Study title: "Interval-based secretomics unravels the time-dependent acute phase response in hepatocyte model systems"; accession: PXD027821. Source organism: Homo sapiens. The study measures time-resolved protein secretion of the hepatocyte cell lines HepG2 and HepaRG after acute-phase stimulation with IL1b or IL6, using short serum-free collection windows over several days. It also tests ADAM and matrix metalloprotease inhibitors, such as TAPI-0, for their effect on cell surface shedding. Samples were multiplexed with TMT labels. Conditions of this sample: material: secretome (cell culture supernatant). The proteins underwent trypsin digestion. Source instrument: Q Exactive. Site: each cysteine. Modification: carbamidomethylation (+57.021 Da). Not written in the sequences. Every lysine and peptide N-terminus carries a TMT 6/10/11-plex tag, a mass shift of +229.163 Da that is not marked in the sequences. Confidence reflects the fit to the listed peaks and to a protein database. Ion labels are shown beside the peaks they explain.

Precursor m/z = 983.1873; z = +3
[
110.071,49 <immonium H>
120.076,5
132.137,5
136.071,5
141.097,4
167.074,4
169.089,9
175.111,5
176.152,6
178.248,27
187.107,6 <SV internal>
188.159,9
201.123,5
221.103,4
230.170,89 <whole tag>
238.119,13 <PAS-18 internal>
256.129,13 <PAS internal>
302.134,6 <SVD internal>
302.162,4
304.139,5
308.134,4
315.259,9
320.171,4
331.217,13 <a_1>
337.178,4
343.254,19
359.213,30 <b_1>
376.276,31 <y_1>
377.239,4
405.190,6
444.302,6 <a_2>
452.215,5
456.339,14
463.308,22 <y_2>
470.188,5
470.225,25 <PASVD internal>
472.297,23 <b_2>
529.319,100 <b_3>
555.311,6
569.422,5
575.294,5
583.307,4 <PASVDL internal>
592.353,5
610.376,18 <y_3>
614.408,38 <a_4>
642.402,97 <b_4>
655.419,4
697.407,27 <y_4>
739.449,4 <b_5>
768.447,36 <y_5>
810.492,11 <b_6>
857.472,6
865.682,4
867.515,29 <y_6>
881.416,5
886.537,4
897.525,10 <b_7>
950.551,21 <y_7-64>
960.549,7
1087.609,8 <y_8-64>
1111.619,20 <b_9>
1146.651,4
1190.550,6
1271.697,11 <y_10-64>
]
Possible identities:
- ELGIPASVDLVSSDPSHM[Oxidation]VASFSK | confident, 99%
Chemical formula: C124[13C]8H213N29[15N]2O42S; Monoisotopic mass: 2946.5414 Da; Matched intensity: 77%; Backbone bonds with an ion: 14 of 23; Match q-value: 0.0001; Protein: Striatin (STRN, O43815); Position in protein: 613-636; Residues whose order the peaks leave open: V8-D9, L10-M18